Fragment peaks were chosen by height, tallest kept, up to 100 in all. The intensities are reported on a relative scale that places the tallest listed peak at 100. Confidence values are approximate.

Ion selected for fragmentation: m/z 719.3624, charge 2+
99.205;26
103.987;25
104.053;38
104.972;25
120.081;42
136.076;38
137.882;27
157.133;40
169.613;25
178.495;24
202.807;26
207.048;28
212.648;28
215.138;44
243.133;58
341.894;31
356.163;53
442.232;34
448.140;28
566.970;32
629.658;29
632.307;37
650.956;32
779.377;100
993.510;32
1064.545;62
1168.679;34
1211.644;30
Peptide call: ELMATLFNSGQAR, probability 0.90
Modifications: none; Theoretical neutral mass: 1436.7082 Da; Precursor mass error: +1.4 ppm; Cleavages seen: 5 of 12; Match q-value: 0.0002; Protein match: Peroxisomal bifunctional enzyme (EHHADH, A0A671Z256); Position in protein: 253-265; Taxon: Sparus aurata
Peaks accounted for: 779.377 (y7), 1064.545 (y10), 243.133 (b2), 356.163 (b3-H2O), 215.138 (a2), 120.081 (immonium F), 104.053 (immonium M), 632.307 (y6), 993.510 (y9)

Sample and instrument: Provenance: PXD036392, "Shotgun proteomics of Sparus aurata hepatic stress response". The analysed material came from Sparus aurata. Protease: trypsin. Acquisition was done on Q Exactive.